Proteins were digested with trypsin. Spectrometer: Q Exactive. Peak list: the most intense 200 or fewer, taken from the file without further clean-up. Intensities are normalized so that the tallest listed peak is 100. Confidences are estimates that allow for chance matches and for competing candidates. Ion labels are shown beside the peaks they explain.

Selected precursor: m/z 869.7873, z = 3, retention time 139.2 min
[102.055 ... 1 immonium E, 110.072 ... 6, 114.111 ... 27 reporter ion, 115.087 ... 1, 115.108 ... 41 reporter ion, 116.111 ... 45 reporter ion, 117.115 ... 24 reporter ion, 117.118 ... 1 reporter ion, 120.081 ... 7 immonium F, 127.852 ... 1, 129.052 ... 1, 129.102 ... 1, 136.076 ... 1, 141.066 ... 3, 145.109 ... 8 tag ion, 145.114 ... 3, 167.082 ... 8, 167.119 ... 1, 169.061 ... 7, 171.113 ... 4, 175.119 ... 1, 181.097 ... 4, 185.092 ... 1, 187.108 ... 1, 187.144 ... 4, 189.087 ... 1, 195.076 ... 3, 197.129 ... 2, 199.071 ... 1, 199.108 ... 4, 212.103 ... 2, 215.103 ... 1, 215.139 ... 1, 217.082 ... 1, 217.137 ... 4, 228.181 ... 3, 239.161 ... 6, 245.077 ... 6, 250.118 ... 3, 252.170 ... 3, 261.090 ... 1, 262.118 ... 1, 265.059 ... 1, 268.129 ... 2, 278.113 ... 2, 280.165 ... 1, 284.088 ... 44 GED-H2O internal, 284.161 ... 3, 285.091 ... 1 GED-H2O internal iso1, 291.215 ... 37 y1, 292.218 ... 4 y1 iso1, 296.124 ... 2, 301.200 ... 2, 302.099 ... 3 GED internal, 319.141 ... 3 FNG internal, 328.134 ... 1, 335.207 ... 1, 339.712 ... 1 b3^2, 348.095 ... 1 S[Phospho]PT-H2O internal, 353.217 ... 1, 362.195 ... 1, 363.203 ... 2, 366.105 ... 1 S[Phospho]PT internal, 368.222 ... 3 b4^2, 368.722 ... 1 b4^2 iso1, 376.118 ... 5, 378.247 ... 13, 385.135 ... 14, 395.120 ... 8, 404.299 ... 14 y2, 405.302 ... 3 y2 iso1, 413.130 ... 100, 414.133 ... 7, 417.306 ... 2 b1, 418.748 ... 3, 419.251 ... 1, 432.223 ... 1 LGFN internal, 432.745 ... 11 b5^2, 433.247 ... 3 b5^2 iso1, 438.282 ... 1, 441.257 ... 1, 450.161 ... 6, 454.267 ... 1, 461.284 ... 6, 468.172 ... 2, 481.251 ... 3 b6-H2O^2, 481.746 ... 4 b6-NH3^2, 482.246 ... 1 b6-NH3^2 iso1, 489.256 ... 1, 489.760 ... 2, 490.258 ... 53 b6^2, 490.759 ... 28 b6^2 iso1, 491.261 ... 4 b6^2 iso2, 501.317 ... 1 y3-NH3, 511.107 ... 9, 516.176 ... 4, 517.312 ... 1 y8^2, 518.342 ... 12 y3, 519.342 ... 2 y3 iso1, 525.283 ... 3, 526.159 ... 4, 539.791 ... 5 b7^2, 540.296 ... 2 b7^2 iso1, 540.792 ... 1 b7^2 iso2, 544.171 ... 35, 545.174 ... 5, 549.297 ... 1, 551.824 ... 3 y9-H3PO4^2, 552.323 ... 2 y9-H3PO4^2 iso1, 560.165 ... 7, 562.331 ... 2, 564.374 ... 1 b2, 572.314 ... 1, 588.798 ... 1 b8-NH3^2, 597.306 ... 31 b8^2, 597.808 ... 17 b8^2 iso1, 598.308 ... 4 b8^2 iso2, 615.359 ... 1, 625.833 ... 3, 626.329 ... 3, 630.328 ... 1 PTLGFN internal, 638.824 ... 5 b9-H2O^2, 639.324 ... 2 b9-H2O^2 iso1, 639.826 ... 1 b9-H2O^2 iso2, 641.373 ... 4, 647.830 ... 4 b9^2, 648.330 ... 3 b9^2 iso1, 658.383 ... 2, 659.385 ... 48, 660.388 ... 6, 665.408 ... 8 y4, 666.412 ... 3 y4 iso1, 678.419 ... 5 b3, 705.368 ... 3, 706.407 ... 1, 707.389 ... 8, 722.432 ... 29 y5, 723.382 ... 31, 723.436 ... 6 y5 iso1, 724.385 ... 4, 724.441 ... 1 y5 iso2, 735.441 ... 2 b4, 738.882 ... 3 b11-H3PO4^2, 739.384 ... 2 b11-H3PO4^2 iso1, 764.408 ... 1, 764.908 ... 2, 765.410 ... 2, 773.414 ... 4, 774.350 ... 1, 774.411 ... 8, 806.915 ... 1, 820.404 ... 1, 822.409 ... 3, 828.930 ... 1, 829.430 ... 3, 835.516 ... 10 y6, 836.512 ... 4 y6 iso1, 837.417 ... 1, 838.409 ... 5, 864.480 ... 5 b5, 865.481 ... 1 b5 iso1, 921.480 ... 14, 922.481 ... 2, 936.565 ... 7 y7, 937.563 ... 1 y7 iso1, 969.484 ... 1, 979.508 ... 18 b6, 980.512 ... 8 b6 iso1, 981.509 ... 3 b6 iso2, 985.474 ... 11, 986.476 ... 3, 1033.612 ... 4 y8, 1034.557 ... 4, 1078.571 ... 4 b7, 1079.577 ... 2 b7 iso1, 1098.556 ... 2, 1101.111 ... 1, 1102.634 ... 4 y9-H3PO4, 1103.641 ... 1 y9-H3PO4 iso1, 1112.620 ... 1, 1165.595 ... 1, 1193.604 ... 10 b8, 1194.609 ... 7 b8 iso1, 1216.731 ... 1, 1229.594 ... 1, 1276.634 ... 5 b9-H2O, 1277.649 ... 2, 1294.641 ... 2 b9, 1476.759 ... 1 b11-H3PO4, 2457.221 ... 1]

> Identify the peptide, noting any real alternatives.
[iTRAQ4plex]-K[iTRAQ4plex]FNGEDVDTIS[Phospho]PTLGFNIK[iTRAQ4plex] [probable, 95%]

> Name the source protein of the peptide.
ADP-ribosylation factor-like protein 2 (Arl2, Q9D0J4), residues 35 to 53.